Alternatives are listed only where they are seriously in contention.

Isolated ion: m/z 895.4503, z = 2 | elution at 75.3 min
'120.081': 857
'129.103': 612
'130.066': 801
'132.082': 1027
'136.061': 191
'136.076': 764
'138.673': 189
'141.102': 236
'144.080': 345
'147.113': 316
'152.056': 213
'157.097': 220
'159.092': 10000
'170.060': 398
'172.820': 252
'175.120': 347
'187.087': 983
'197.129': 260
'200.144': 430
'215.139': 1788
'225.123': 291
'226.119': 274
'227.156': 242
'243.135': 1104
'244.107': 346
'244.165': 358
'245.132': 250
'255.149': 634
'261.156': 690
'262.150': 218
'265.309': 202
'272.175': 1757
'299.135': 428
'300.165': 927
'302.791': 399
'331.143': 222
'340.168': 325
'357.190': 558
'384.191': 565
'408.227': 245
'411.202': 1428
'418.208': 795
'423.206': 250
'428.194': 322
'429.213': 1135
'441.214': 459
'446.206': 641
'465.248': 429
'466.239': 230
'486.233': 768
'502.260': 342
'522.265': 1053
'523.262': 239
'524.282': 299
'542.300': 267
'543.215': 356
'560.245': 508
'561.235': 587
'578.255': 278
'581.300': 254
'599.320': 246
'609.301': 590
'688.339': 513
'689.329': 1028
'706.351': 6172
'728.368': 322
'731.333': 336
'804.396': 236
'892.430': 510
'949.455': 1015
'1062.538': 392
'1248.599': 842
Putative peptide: EIWLGEIGWPSGGFNK, probability 99%
Modified residues: none
Formula: C85H120N20O23
Theoretical neutral mass: 1788.8835 Da
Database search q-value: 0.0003
Protein: glucan endo-1,3-beta-D-glucosidase (PROFUN_02186, A0A2P6NZE0)
Residues: 217-232
Taxon: Planoprotostelium fungivorum
Peak identities:
* 147.113 = y1
* 261.156 = y2
* 408.227 = y3
* 465.248 = y4
* 522.265 = y5
* 609.301 = y6
* 706.351 = y7
* 892.430 = y8
* 949.455 = y9
* 1062.538 = y10
* 1248.599 = y12
* 243.135 = b2
* 429.213 = b3
* 542.300 = b4
* 599.320 = b5
* 728.368 = b6
* 129.103 = y1-H2O
* 688.339 = y7-H2O
* 689.329 = y7-NH3
* 523.262 = y10-NH3 2+
* 225.123 = b2-H2O
* 411.202 = b3-H2O
* 524.282 = b4-H2O
* 581.300 = b5-H2O
* 215.139 = a2
* 244.107 = int(GW)
* 299.135 = int(PSGG)
* 357.190 = int(WLG)
* 428.194 = int(GWPS)
* 446.206 = int(PSGGF)
* 486.233 = int(WLGE)
* 560.245 = int(PSGGFN)
* 120.081 = imm. F
* 159.092 = imm. W

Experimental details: Organisms in this study: Lodderomyces parapsilosis and Planoprotostelium fungivorum. Experimental condition: material: amoeba trophozoite cytoplasmic granules; medium: 2 mM phosphate buffer with Candida parapsilosis as food; extract: 2% acetic acid extract of membrane pellet, 10 kDa concentrated. The protease here was trypsin. Measured on Q Exactive HF.